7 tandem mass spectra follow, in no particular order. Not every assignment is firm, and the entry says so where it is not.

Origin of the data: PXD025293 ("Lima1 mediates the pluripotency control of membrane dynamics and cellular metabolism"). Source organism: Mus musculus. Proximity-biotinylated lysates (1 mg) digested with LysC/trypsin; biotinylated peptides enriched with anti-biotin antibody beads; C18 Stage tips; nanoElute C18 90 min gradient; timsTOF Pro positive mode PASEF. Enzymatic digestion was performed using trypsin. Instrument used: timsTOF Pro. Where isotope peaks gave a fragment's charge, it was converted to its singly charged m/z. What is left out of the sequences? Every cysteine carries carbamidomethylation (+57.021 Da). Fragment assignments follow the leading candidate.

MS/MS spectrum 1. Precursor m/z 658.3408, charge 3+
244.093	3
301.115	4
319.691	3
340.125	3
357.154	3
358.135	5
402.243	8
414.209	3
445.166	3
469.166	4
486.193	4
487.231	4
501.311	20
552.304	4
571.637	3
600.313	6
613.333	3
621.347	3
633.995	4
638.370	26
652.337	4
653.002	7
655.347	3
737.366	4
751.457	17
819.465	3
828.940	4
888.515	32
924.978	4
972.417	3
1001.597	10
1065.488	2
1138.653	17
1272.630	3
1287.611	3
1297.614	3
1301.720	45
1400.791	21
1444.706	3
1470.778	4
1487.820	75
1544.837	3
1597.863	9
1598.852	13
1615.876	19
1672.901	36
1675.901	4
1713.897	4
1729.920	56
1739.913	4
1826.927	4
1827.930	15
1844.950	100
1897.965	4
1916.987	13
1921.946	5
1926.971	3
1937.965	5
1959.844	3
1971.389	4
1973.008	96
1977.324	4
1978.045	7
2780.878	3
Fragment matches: y4+ = 402.243, y5+ = 501.311, y6+ = 638.370, y6++ = 319.691, y7+ = 751.457, y8+ = 888.515, y9+ = 1001.597, y10+ = 1138.653, y11+ = 1301.720, y12+ = 1400.791, y13+ = 1487.820, y14+ = 1615.876, y15+ = 1672.901, y16+ = 1729.920, y17+ = 1844.950, b3+ = 244.093, b4+ = 301.115, b5+ = 358.135, b6+ = 486.193, b10+ = 972.417, y6-NH3+ = 621.347, y13-NH3+ = 1470.778, y14-H2O+ = 1597.863, y14-NH3+ = 1598.852, y17-H2O+ = 1826.927, y17-NH3+ = 1827.930, y18-H2O+ = 1897.965, b5-H2O+ = 340.125, b6-NH3+ = 469.166, precursor-H2O+++ = 652.337, precursor+ = 1973.008, int. SVYH = 487.231
ID: GADGGQSVYHIHLHVLGGR, 0.99

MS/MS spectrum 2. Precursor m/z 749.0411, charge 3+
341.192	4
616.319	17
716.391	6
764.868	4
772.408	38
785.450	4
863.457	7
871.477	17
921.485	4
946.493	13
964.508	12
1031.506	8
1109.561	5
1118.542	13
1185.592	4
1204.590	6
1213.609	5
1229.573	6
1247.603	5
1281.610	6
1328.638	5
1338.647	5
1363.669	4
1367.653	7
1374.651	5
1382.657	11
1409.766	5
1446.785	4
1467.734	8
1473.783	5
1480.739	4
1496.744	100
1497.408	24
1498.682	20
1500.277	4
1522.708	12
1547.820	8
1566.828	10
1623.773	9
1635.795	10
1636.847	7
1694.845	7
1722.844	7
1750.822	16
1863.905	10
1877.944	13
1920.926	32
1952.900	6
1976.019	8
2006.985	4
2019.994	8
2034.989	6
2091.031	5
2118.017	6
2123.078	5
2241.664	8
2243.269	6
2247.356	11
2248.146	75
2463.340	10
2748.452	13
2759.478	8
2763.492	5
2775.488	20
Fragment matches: y3+ = 341.192, y5+ = 616.319, y7+ = 772.408, y8+ = 871.477, y9+ = 1031.506, y10+ = 1118.542, y11+ = 1281.610, y12+ = 1382.657, y14+ = 1522.708, y15+ = 1635.795, y16+ = 1750.822, y17+ = 1863.905, y18+ = 1920.926, y19+ = 2019.994, y20+ = 2091.031, b10+ = 863.457, b11+ = 964.508, b11-H2O+ = 946.493, b12-H2O+ = 1109.561
ID: GPAVGIDLGT[Dehydrated]TYSCVGVFQHGK, 0.75; or GPAVGIDLGTT[Dehydrated]YSCVGVFQHGK, 0.10

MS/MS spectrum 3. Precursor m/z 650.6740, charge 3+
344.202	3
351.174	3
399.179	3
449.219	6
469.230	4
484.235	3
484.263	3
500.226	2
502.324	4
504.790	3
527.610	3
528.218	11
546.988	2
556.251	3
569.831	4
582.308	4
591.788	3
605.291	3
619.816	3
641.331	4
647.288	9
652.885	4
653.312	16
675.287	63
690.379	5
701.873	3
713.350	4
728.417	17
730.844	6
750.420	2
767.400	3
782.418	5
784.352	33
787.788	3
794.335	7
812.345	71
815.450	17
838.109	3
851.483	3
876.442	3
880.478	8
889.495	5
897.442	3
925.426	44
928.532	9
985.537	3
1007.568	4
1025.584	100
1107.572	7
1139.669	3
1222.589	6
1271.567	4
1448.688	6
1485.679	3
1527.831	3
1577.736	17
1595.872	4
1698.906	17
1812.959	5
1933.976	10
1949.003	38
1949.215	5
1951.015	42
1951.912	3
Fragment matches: y4+ = 502.324, y6+ = 728.417, y7+ = 815.450, y8+ = 928.532, y9+ = 1025.584, y10++ = 569.831, y14+ = 1698.906, y15+ = 1812.959, b3+ = 399.179, b4+ = 528.218, b5+ = 675.287, b6+ = 812.345, b7+ = 925.426, b10+ = 1222.589, b12+ = 1448.688, b13+ = 1577.736, y9-H2O+ = 1007.568, y9-NH3++ = 504.790, b6-H2O+ = 794.335, a4+ = 500.226, a5+ = 647.288, a6+ = 784.352, int. PEEL = 469.230, int. PEELL = 582.308, int. PLSPEE = 653.312
ID: HNFEFHLPLSPEELLK, 0.99

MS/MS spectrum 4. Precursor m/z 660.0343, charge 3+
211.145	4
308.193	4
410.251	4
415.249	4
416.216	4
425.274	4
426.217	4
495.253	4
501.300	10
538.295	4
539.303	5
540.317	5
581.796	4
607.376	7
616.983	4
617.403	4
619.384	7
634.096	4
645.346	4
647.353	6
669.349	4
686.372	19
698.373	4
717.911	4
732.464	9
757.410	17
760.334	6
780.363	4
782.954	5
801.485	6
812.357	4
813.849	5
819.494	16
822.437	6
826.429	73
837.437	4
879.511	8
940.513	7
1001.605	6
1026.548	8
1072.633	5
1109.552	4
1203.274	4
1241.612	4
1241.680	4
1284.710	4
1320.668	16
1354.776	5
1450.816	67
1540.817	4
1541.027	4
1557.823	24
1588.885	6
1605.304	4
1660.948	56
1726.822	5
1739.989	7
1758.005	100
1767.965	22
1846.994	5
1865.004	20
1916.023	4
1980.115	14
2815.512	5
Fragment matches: y3+ = 426.217, y4+ = 539.303, y5+ = 686.372, y6+ = 757.410, y13+ = 1557.823, y15+ = 1767.965, y16+ = 1865.004, b2+ = 211.145, b3+ = 308.193, y5-NH3+ = 669.349, y13-NH3+ = 1540.817, y16-H2O+ = 1846.994
ID: LPPLP[Oxidation]LTLSLCAFLNHR, 0.35

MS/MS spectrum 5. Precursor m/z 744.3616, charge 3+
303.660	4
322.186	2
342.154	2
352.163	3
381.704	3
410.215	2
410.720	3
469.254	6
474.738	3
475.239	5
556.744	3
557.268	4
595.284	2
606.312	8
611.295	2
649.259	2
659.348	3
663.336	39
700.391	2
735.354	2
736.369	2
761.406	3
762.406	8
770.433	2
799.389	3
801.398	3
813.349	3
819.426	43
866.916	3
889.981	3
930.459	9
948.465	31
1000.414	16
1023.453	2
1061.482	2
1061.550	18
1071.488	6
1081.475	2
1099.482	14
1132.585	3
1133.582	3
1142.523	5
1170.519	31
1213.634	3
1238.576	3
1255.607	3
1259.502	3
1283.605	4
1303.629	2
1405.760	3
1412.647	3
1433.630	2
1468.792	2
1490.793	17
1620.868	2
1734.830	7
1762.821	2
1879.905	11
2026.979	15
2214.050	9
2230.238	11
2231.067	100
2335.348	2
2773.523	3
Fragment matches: y2+ = 322.186, y3+ = 469.254, y4+ = 606.312, y4++ = 303.660, y5+ = 663.336, y6+ = 762.406, y6++ = 381.704, y7+ = 819.426, y7++ = 410.215, y8+ = 948.465, y8++ = 474.738, y9+ = 1061.550, y10+ = 1132.585, y15++ = 866.916, y16+ = 1879.905, y17+ = 2026.979, b3+ = 352.163, b8+ = 1000.414, b9+ = 1099.482, b10+ = 1170.519, b11+ = 1283.605, b12+ = 1412.647, b16+ = 1762.821, y8-H2O+ = 930.459, y11-H2O+ = 1213.634, b9-H2O+ = 1081.475, a9+ = 1071.488, a10+ = 1142.523, a11+ = 1255.607, a16+ = 1734.830, precursor+ = 2231.067, int. GHF = 342.154, y10+ isotope = 1133.582
ID: GFFFDRDDVALEGVGHFFR, 0.99

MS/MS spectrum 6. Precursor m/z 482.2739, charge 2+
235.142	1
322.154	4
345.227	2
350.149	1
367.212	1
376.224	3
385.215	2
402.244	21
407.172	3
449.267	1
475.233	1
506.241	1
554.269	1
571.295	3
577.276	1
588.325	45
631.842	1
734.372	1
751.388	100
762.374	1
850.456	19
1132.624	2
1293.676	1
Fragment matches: y3+ = 345.227, y4+ = 402.244, y5+ = 588.325, y6+ = 751.388, y7+ = 850.456, b3+ = 376.224, y4-NH3+ = 385.215, y5-NH3+ = 571.295, int. YW-CO = 322.154, int. YW = 350.149, int. YWG = 407.172, int. VYWG = 506.241
ID: IVYWGIGR, 0.99

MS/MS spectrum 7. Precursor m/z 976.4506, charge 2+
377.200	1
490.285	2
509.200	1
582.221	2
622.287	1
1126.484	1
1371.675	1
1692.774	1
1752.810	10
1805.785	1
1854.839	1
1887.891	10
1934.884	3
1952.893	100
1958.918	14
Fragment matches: y3+ = 377.200, y4+ = 490.285, y15+ = 1854.839, b5+ = 582.221, b15+ = 1805.785
ID: PYM[Oxidation]SSPCHIEMILTEK, 0.85